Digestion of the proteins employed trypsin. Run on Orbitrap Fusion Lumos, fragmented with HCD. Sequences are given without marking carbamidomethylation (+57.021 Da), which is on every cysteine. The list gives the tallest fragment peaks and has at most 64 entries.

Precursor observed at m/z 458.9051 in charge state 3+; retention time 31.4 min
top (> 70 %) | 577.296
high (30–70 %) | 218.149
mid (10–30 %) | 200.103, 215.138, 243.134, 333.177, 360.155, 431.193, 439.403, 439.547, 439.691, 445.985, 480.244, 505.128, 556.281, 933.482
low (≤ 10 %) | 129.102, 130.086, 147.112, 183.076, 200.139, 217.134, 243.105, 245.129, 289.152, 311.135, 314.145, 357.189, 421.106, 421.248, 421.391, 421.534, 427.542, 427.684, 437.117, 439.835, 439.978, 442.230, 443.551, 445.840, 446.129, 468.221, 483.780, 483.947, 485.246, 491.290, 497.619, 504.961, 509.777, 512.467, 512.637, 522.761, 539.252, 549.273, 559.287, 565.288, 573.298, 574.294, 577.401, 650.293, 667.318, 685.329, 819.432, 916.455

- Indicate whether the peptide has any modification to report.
  Yes, list a diglycine remnant of ubiquitin on K6.

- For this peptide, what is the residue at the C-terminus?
  K = lysine.

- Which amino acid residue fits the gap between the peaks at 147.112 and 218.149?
  The gap amounts to 71.037; the matching residue is alanine (A) at residue mass 71.037.

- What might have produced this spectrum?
  IEAQNK(+114.04)PFDAK
How sure: 99%

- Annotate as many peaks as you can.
  y5 (577.296), y2 (218.149), a2 (215.138), b2 (243.134), internal PFD (360.155), internal AQNK(+114.04) (556.281), y7 (933.482), y3 (333.177), internal PFDA (431.193), internal AQ (200.103), y4 (480.244), y1-H2O (129.102), y1 (147.112), y6 (819.432), internal NK(+114.04) (357.189), y5-H2O (559.287), y5^2 (289.152), b5-NH3 (539.252), y8-NH3^2 (522.761), b4 (442.230), y1-NH3 (130.086), y7-NH3 (916.455), y2-H2O (200.139), internal PF-CO (217.134), internal AQN (314.145), internal PF (245.129), internal QNK(+114.04) (485.246)